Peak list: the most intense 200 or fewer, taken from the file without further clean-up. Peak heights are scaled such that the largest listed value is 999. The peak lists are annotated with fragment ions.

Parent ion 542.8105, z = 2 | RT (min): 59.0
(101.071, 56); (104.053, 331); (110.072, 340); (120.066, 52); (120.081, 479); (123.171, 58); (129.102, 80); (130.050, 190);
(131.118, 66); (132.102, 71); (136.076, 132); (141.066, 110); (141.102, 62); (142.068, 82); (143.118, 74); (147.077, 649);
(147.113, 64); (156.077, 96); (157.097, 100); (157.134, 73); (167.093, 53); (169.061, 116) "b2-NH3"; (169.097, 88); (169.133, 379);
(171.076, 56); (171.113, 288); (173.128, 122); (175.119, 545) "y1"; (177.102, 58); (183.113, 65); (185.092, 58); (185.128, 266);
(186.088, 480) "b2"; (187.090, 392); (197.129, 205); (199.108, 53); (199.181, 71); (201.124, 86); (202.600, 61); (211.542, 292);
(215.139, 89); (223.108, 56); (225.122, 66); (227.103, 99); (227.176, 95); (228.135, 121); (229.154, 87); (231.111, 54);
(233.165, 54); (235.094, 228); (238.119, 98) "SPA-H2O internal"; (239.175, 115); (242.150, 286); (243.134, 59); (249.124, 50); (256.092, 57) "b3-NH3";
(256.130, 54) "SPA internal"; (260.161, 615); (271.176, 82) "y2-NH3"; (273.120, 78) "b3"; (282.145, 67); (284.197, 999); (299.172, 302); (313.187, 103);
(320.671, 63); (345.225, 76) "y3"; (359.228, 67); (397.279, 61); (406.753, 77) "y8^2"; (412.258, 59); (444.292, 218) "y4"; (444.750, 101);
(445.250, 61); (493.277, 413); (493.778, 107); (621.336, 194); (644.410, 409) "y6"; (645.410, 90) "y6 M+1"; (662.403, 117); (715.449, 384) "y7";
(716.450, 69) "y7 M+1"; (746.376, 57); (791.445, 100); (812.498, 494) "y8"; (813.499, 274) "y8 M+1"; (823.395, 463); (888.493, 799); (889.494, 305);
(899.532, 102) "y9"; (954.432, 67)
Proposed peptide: ANSPASLVGLR
Chance of being right: 99%
Alternative assignments: none close
PTMs: none | Mass error: +2.6 ppm | Matched intensity: 23% | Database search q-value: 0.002 | Neutral mass: 1083.606 Da

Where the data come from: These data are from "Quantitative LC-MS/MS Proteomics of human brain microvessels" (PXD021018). Organism: Homo sapiens. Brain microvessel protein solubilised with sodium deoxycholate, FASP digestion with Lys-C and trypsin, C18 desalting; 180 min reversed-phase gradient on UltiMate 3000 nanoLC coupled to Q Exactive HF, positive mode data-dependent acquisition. Sample details: material: brain microvessels; extract: tryptic peptides (FASP). Enzymatic digestion was performed using trypsin. Mass spectrometer Q Exactive HF, fragmentation HCD.